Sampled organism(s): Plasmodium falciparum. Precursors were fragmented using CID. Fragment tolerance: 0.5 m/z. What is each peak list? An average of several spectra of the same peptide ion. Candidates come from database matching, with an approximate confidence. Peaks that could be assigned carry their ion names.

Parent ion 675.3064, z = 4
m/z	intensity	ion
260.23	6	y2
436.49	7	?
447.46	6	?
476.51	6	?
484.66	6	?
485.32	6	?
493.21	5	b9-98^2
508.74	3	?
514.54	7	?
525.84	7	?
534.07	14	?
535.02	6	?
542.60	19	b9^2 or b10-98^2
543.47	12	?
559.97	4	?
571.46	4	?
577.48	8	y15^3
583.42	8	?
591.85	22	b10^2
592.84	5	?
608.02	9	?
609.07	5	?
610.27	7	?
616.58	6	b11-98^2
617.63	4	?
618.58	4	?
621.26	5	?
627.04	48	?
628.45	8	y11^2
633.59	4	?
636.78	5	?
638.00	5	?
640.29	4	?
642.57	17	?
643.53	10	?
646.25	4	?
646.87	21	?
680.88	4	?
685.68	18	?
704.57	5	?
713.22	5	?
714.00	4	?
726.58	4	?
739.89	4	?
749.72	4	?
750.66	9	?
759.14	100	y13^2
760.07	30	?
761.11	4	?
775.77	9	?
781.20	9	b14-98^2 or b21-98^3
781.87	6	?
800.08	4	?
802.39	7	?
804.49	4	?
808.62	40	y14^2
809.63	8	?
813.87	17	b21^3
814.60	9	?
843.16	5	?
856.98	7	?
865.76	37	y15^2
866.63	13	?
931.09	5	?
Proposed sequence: KKAS[Phospho]NDNMNVFNNTSNVNHNDIK (confident, 99%)
PTMs: phosphorylation on S4
Formula: C107H173N36O42PS
Calculated mass: 2697.1966 Da